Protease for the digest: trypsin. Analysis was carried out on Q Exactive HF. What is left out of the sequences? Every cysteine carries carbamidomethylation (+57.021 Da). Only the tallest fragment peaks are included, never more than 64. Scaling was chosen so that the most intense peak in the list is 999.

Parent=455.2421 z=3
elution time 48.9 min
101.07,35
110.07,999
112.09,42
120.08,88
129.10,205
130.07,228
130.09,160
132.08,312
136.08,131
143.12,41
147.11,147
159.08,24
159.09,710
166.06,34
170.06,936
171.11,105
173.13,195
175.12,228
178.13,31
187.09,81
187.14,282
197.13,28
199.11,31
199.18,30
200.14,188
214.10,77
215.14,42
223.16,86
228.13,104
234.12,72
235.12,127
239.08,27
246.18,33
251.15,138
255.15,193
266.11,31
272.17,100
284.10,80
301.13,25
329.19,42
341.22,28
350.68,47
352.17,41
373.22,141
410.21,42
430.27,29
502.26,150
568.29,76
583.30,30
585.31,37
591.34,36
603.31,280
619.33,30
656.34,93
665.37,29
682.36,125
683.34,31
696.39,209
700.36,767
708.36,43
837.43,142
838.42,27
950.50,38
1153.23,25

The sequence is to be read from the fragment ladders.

Precursor m/z 455.2421 at 3+ works out to 1362.704 Da neutral mass.

y ladder as read from the C-terminus, with water plus a proton (19.018) as the base:
y1 175.12: +156.10 = R
y2 272.17: +97.05 = P
y3 373.22: +101.05 = T
y4 502.26: +129.04 = E
y5 603.31: +101.05 = T
y6 700.36: +97.05 = P
y7 837.43: +137.07 = H
y8 950.50: +113.07 = L/I
Delta (MH+ - last y): 413.21 = a gap of unknown composition

From these steps alone: <gap 413.21>LHPTETPR. Each L may be isoleucine.

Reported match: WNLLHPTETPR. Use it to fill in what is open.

The gap of 413.21 is WNL, calculated 413.206.
Peptide mass: 1362.704 Da (calculated).

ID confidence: almost certain, 99%
Peaks accounted for: {"110.07": "imm. H", "112.09": "imm. R-NH3", "159.09": "imm. W", "171.11": "internal PT-CO", "175.12": "y1", "199.11": "internal PT", "200.14": "internal NL-CO", "223.16": "internal LH-CO", "228.13": "internal NL", "235.12": "internal HP", "251.15": "internal LH", "255.15": "y2-NH3", "272.17": "y2", "284.10": "b2-NH3", "301.13": "b2", "350.68": "y6(2+)", "373.22": "y3", "410.21": "y7-H2O(2+)", "502.26": "y4", "585.31": "y5-H2O", "603.31": "y5", "682.36": "y6-H2O", "683.34": "y6-NH3", "700.36": "y6", "837.43": "y7", "950.50": "y8"}